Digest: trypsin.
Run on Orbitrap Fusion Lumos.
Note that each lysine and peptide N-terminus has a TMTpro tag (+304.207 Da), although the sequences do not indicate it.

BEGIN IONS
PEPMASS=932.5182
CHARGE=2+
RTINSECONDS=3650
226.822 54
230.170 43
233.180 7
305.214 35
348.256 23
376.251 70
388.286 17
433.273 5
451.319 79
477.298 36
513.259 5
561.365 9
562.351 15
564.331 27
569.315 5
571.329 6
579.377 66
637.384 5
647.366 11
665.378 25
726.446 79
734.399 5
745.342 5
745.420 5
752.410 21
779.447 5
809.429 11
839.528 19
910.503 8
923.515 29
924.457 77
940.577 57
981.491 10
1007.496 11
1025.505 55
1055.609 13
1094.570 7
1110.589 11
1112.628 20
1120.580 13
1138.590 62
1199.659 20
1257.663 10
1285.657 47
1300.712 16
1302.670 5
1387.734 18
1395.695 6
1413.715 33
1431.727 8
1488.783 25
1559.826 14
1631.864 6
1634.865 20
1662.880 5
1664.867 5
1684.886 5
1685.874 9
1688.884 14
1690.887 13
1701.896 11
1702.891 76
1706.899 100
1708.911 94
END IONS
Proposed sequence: ATSTSGDTLFQK - 0.99
Elemental formula: C69[13C]14H136N16[15N]4O27 | Calculated monoisotopic mass: 1863.0235 Da | Mass error: -0.9 ppm | Matched intensity: 65% | Cleavages seen: 11 of 11 | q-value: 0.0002 | Neutral mass: 1863.022 Da
Assignments:
- 305.214: cleaved tag
- 348.256: a1
- 376.251: b1
- 451.319: y1
- 477.298: b2
- 561.365: y2-H2O
- 562.351: y2-NH3
- 564.331: b3
- 579.377: y2
- 637.384: a4
- 647.366: b4-H2O
- 665.378: b4
- 726.446: y3
- 734.399: b5-H2O
- 752.410: b5
- 809.429: b6
- 839.528: y4
- 923.515: precursor-H2O^2
- 924.457: b7
- 940.577: y5
- 1007.496: b8-H2O
- 1025.505: b8
- 1055.609: y6
- 1110.589: a9
- 1112.628: y7
- 1120.580: b9-H2O
- 1138.590: b9
- 1199.659: y8
- 1257.663: a10
- 1285.657: b10
- 1300.712: y9
- 1387.734: y10
- 1395.695: b11-H2O
- 1413.715: b11
- 1488.783: y11